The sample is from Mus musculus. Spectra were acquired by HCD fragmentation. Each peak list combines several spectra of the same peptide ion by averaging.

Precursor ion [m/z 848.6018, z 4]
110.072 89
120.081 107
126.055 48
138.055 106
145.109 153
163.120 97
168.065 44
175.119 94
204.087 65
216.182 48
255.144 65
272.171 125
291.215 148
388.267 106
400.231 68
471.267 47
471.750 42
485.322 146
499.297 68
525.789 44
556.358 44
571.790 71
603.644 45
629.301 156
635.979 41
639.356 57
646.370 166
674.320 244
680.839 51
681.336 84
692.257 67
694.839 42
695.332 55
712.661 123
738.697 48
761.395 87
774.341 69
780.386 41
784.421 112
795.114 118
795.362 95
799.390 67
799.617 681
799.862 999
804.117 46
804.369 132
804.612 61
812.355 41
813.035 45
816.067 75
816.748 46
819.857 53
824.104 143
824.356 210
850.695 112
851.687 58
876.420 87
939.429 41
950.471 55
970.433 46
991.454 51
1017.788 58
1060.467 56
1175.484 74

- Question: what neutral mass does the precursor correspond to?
  3390.378 Da, where the mass equals 4 times (m/z − 1.00728).

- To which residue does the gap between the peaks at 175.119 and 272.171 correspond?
  The two peaks differ by 97.052; this matches proline (P), residue mass 97.053.

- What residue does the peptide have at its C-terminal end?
  Arginine (R).

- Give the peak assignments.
  110.072 (immonium H), 120.081 (immonium F), 145.109 (cleaved tag), 175.119 (y1), 216.182 (a1), 255.144 (y2-NH3), 272.171 (y2), 400.231 (y3), 471.750 (b6²⁺), 499.297 (y4), 571.790 (b8²⁺), 629.301 (b9²⁺), 646.370 (y5), 695.332 (int. DC[Carbamidomethyl]K[iTRAQ4plex]F), 761.395 (y6), 824.104 (precursor-H3PO4⁴⁺), 824.356 (precursor-H3PO4⁴⁺ M+1), 876.420 (y7), 991.454 (y8), 1060.467 (y9-H3PO4), 1175.484 (y10-H3PO4)

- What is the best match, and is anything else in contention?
  [iTRAQ4plex]-VEFRHEAEDC[Carbamidomethyl]K[iTRAQ4plex]FS[Phospho]DDS[Phospho]DDDFVQPR
Chance of being right: 0.99

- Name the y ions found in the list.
  y1, y2, y3, y4, y5, y6, y7 and y8.

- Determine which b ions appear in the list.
  b6, b8 and b9.

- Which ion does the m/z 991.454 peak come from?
  Peak at m/z 991.454, assigned y8: the last 8 residues (DDDFVQPR), charge 1+.